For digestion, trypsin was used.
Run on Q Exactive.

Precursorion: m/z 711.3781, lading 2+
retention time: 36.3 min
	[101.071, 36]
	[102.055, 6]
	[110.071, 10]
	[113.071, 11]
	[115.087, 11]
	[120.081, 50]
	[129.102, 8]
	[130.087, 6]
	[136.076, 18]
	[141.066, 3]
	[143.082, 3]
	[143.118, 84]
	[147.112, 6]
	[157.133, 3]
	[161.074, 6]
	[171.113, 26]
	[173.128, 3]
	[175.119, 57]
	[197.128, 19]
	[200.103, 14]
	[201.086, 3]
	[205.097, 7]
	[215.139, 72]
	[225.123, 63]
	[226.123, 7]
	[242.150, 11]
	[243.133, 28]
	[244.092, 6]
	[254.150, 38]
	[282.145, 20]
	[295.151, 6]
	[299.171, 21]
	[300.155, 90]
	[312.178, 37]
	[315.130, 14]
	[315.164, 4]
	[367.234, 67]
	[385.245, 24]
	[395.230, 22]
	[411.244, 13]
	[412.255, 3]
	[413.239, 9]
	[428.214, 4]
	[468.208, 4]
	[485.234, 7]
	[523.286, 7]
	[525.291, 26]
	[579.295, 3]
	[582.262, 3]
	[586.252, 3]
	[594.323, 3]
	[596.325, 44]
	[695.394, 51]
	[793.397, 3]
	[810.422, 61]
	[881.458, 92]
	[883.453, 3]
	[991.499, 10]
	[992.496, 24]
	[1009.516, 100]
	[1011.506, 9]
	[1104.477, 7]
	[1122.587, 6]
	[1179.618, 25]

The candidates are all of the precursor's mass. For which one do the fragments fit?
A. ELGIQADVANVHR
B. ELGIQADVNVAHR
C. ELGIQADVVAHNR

Best fit: A
Count of matched b and y ions: 14 for A, 12 for B and 11 for C.

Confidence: 0.99
Peak labels: y9+ 1009.52, y8+ 881.46, b3+ 300.16, internal LG-CO 143.12, a2+ 215.14, b2-H2O+ 225.12, y7+ 810.42, y1+ 175.12, y6+ 695.39, y5+ 596.33, y2+ 312.18, imm Q 101.07, b2+ 243.13, y4+ 525.29, internal LG 171.11, y11+ 1179.62, a4+ 385.25, y9-NH3+ 992.50, b4-H2O+ 395.23, internal GIQ 299.17, b3-H2O+ 282.15, internal QA 200.10, internal QAD 315.13, y3+ 411.24, internal IQ 242.15, imm H 110.07, y9-H2O+ 991.50, b4+ 413.24, b10+ 1011.51, b5-H2O+ 523.29, a1+ 102.06, y2-NH3+ 295.15, internal IQAD 428.21, b6-H2O+ 594.32, internal LGIQ 412.26, y5-NH3+ 579.30, y7-NH3+ 793.40